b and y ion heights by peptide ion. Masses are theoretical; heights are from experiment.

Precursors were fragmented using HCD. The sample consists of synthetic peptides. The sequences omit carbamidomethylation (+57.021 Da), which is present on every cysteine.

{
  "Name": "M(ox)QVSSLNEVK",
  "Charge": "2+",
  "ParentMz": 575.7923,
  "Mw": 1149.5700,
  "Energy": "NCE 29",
  "m_z": [147.11,246.18,276.10,375.17,375.22,462.20,489.27,602.35,662.32,689.38,776.41,875.48,905.40,1003.54],
  "height": [17,15,46,36,5,2,12,9,2,19,100,69,3,9],
  "ion": ["y1","y2","b2","b3","y3","b4","y4","y5","b6","y6","y7","y8","b8","y9"]
}

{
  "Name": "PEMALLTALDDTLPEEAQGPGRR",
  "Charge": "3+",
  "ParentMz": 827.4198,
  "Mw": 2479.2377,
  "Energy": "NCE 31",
  "m_z": [175.12,227.10,358.14,371.21,429.18,435.73,542.26,548.78,605.32,655.35,655.84,713.36,741.41,756.40,770.87,827.43,862.93,870.45,913.46,970.00,1026.54,1062.06,1096.55,1192.10],
  "height": [14,100,52,5,54,3,32,13,5,14,45,32,7,4,12,41,34,4,80,52,34,21,6,7],
  "ion": ["y1","b2","b3","y7++","b4","y8++","b5","y10++","y11++","b6","y12++","y13++","y7","b7","y14++","b8","y16++","y8","y17++","y18++","y19++","y20++","y10","y22++"]
}

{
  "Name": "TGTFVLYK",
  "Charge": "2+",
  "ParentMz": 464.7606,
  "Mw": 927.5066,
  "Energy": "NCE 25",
  "m_z": [147.11,159.08,260.12,310.18,335.20,385.73,407.19,423.26,506.26,522.33,619.34,669.40,770.44,827.47],
  "height": [28,64,22,44,8,10,4,41,4,65,2,91,100,73],
  "ion": ["y1","b2","b3","y2","y5++","y6++","b4","y3","b5","y4","b6","y5","y6","y7"]
}

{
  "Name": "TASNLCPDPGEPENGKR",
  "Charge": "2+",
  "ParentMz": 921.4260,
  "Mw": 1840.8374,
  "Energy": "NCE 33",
  "m_z": [173.09,175.12,360.24,374.17,474.28,487.25,492.25,598.29,647.28,678.30,700.37,829.42,886.44,983.49,1098.52,1195.57,1355.60],
  "height": [7,6,2,7,5,12,4,2,2,3,27,2,2,100,4,32,8],
  "ion": ["b2","y1","y3","b4","y4","b5","y9++","y11++","b6","y12++","y6","y7","y8","y9","y10","y11","y12"]
}

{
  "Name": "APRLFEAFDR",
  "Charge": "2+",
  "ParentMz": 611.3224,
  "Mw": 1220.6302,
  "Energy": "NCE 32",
  "m_z": [169.10,175.12,290.15,325.20,357.70,393.22,437.21,438.28,508.25,524.27,527.28,575.80,585.35,637.29,714.39,784.36,785.43,897.45,932.50,1047.53],
  "height": [6,100,4,12,2,1,4,4,32,1,17,11,5,10,31,20,17,29,13,61],
  "ion": ["b2","y1","y2","b3","b6++","b7++","y3","b4","y4","b9++","y8++","y9++","b5","y5","b6","y6","b7","y7","b8","b9"]
}

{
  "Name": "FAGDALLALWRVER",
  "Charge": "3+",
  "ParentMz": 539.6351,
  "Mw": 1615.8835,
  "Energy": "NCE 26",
  "m_z": [219.11,276.13,373.21,391.16,403.23,429.75,462.20,465.27,521.81,575.28,578.35,613.87,671.39,699.90,735.41],
  "height": [13,1,1,2,1,1,1,2,5,1,6,13,6,100,35],
  "ion": ["b2","b3","y5++","b4","y3","y6++","b5","y7++","y8++","b6","y9++","y10++","y11++","y12++","y13++"]
}

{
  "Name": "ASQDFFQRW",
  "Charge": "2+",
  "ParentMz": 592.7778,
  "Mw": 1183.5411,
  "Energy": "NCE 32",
  "m_z": [159.08,205.10,287.14,318.67,361.20,392.20,402.16,489.26,513.74,549.23,557.26,636.33,696.30,783.39,824.36,898.42,980.46,1026.48,1113.51],
  "height": [14,6,3,1,29,1,11,40,2,3,1,71,1,66,1,100,5,25,5],
  "ion": ["b2","y1","b3","y4++","y2","y5++","b4","y3","y7++","b5","y8++","y4","b6","y5","b7","y6","b8","y7","y8"]
}

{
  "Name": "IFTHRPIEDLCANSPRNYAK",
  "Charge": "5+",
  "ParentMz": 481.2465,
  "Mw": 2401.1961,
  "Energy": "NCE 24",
  "m_z": [147.11,218.15,261.16,340.85,370.53,374.71,394.19,408.22,418.22,431.88,433.26,475.25,497.78,510.76,552.27,555.29,583.29,590.78,611.83,691.85,748.41,874.43,1109.57],
  "height": [7,2,3,1,5,5,10,1,12,1,2,31,3,75,3,100,3,54,32,5,4,2,2],
  "ion": ["y1","y2","b2","y9+++","b9+++","y6++","y10+++","b10+++","y7++","y11+++","b7++","y8++","b8++","y9++","b14+++","b9++","y15+++","y10++","b10++","b11++","y6","y15++","b9"]
}

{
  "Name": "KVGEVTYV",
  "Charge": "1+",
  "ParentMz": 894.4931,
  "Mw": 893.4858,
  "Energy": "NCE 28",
  "m_z": [228.17,281.15,382.20,414.23,513.30,614.35,667.33,766.40,777.41],
  "height": [5,8,10,34,89,59,5,9,100],
  "ion": ["b2","y2","y3","b4","b5","b6","y6","y7","b7"]
}

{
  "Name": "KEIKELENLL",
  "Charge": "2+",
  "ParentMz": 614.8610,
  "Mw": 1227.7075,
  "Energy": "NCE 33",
  "m_z": [132.10,245.19,258.14,359.23,371.23,435.75,492.77,499.32,549.31,628.37,741.45,858.49,870.49,971.58,984.54,1097.62,1100.62],
  "height": [20,39,13,5,51,18,39,16,25,16,24,10,54,17,100,21,9],
  "ion": ["y1","y2","b2","y3","b3","b7++","b8++","b4","b9++","b5","b6","y7","b7","y8","b8","b9","y9"]
}

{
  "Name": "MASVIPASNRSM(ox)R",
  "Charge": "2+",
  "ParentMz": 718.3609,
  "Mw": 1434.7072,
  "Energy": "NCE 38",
  "m_z": [175.12,203.08,290.12,389.19,409.19,467.73,502.27,837.40,934.45,1047.54],
  "height": [43,65,100,44,8,9,7,6,27,6],
  "ion": ["y1","b2","b3","b4","y3","y8++","b5","y7","y8","y9"]
}